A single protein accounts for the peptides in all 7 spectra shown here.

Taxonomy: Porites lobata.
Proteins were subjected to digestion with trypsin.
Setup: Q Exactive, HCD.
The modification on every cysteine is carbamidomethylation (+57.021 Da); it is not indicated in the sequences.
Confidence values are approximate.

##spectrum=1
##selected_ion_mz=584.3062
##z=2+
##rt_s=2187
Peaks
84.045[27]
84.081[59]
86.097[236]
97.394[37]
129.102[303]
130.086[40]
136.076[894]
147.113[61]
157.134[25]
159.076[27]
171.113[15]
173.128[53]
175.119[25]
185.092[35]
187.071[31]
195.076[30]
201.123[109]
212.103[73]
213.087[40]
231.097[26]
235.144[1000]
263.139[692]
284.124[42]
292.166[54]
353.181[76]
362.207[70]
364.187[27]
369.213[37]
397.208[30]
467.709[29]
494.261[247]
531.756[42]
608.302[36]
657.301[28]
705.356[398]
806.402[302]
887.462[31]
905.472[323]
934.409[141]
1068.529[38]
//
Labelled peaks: y1 +K = 147.113, y3 +SY = 397.208, y4 +P = 494.261, y5 +N = 608.302, y6 +P = 705.356, y6²⁺ = 353.181, y7 +T = 806.402, y8 +V = 905.472, y9 +Y = 1068.529, b2 +VY = 263.139, b3 +V = 362.207, y1-H2O = 129.102, y1-NH3 = 130.086, y2-H2O = 292.166, y8-H2O = 887.462, a2 = 235.144, int. VT-CO = 173.128, int. PS = 185.092, int. VT = 201.123, int. PN = 212.103, int. YVT = 364.187, immonium K-NH3 = 84.081, immonium Y = 136.076
Putative IDs:
#1 VYVTPNPSYK, probability 0.99

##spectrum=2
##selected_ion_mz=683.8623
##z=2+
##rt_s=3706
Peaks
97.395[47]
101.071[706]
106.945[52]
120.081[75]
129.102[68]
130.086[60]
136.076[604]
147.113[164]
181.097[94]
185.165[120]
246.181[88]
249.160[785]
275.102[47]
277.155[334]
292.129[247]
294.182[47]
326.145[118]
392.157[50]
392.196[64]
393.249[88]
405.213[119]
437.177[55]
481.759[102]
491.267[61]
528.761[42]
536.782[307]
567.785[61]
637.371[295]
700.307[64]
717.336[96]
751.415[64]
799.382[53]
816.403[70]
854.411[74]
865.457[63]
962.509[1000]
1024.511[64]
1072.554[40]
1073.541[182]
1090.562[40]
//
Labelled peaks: y1 +K = 147.113, y2 +V = 246.181, y3 +F = 393.249, y5 +PF = 637.371, y6 +N = 751.415, y7 +N = 865.457, y8 +P = 962.509, y8²⁺ = 481.759, y9 +Q = 1090.562, b2 +IY = 277.155, b3 +Q = 405.213, y1-H2O = 129.102, y1-NH3 = 130.086, y9-NH3 = 1073.541, a2 = 249.160, int. YQ = 292.129, int. PNN = 326.145, int. PFF = 392.196, int. PFFV = 491.267, int. PNNPFF = 717.336, immonium Q = 101.071, immonium F = 120.081, immonium Y = 136.076
Putative IDs:
#1 IYQPNNPFFVK, probability 0.99

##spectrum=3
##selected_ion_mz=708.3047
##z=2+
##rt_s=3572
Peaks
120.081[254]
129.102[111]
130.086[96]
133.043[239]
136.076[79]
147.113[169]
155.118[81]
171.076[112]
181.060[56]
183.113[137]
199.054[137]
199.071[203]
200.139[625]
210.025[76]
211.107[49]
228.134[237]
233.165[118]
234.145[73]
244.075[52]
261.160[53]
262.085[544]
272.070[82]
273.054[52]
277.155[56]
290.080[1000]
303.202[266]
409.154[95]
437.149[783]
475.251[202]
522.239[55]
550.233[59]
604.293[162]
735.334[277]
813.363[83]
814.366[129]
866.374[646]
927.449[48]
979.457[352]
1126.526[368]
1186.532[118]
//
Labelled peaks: y1 +K = 147.113, y3 +GV = 303.202, y5 +GD = 475.251, y6 +E = 604.293, y7 +M = 735.334, y8 +M = 866.374, y9 +I = 979.457, y10 +F = 1126.526, b2 +CE = 290.080, b3 +F = 437.149, b4 +I = 550.233, y1-H2O = 129.102, y1-NH3 = 130.086, b2-H2O = 272.070, a1 = 133.043, a2 = 262.085, a3 = 409.154, a4 = 522.239, int. FI-CO = 233.165, int. FI = 261.160, immonium F = 120.081
Putative IDs:
#1 CEFIMMEGDGVK, probability 0.99

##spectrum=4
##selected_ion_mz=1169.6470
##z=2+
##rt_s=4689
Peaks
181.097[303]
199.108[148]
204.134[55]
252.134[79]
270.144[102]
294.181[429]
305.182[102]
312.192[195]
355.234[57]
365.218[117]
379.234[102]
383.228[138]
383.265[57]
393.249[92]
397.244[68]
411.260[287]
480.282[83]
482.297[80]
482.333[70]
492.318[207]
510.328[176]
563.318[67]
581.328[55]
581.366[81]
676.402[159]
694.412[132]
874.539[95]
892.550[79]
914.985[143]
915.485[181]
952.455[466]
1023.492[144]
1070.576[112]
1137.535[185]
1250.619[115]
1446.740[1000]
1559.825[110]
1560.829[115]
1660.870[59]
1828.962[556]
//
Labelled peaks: y2 +GK = 204.134, y3 +T = 305.182, y9 = 952.455, y10 +A = 1023.492, y11 +N = 1137.535, y12 +I = 1250.619, y14 +PV = 1446.740, y15 +L = 1559.825, y16 +T = 1660.870, y18 +PA = 1828.962, y18²⁺ = 914.985, y21²⁺ +PTL = 1070.576, b4 = 397.244, b5 +L = 510.328, b9 = 892.550, b4-H2O = 379.234, b5-H2O = 492.318, b9-H2O = 874.539, a5 = 482.333, int. PT-H2O = 181.097, int. PT = 199.108, int. PAT-H2O = 252.134, int. PAT = 270.144, int. PTL-H2O = 294.181, int. PTL = 312.192, int. TLPA = 383.228, int. VPTL = 411.260, int. PTLPA = 480.282, int. PTLPAT = 581.328, y18²⁺ 13C = 915.485, y15 13C = 1560.829
Putative IDs:
#1 VVPTLPATLPVINAPGSCFVTGK, probability 0.99

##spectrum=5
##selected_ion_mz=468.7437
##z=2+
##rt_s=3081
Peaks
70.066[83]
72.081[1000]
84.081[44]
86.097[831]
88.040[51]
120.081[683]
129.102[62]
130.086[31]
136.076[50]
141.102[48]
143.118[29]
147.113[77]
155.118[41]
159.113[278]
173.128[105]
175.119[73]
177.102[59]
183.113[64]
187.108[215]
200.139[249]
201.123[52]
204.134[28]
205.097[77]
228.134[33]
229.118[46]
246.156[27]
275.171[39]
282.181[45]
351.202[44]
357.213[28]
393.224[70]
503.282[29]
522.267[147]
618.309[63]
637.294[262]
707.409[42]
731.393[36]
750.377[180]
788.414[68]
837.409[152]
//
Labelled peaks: y1 +R = 175.119, y2 +A = 246.156, y3 +F = 393.224, y4 +E = 522.267, y5 +D = 637.294, y6 +L = 750.377, y7 +S = 837.409, b2 +VS = 187.108, b3-H2O = 282.181, a2 = 159.113, int. SL-CO = 173.128, int. SL-H2O = 183.113, int. SL = 201.123, int. LD = 229.118, immonium V = 72.081, immonium L/I = 86.097, immonium D = 88.040, immonium F = 120.081
Putative IDs:
#1 VSLDEFAR, probability 0.99

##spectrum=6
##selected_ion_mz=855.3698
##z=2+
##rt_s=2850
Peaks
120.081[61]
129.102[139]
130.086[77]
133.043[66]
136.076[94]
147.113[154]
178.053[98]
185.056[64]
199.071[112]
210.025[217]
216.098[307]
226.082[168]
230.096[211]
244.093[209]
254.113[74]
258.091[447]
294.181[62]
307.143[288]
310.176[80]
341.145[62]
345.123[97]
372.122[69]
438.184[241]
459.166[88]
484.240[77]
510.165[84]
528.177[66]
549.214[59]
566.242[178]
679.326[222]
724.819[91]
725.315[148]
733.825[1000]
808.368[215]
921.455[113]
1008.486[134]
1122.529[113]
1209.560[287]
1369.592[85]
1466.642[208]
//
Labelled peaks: y1 +K = 147.113, y2 +C = 307.143, y3 +M = 438.184, y4 +Q = 566.242, y5 +L = 679.326, y6 +E = 808.368, y7 +L = 921.455, y8 +S = 1008.486, y9 +N = 1122.529, y10 +S = 1209.560, y11 +C = 1369.592, y12 +P = 1466.642, y12²⁺ = 733.825, b2 +NE = 244.093, b3 +P = 341.145, y1-H2O = 129.102, y1-NH3 = 130.086, y4-NH3 = 549.214, y12-H2O²⁺ = 724.819, y12-NH3²⁺ = 725.315, b2-H2O = 226.082, a2 = 216.098, int. PC-CO = 230.096, int. PC = 258.091, int. PCS = 345.123, int. PCSN = 459.166, immonium C(cam) = 133.043
Putative IDs:
#1 NEPCSNSLELQMCK, probability 0.99

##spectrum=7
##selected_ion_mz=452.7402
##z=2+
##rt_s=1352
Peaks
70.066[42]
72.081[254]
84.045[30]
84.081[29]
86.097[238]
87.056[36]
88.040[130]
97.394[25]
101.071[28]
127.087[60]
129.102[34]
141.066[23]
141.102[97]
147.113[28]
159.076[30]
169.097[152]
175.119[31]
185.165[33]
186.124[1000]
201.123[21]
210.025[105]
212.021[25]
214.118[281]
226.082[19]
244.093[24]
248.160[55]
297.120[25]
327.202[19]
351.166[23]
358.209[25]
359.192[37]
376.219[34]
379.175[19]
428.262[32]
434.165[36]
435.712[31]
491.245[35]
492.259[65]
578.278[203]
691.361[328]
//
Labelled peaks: y1 +K = 147.113, y2 +T = 248.160, y3 +Q = 376.219, y4 +D = 491.245, y5 +S = 578.278, y6 +I = 691.361, b2 +NV = 214.118, b3 +I = 327.202, y1-H2O = 129.102, y3-H2O = 358.209, y3-NH3 = 359.192, a1 = 87.056, a2 = 186.124, int. IS = 201.123, int. DQ = 244.093, immonium V = 72.081, immonium Q-NH3 = 84.045, immonium K-NH3 = 84.081, immonium L/I = 86.097, immonium D = 88.040, immonium Q = 101.071
Putative IDs:
#1 NVISDQTK, probability 0.99

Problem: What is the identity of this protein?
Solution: Uncharacterized protein (PLOB_00033633, A0ABN8P0M1).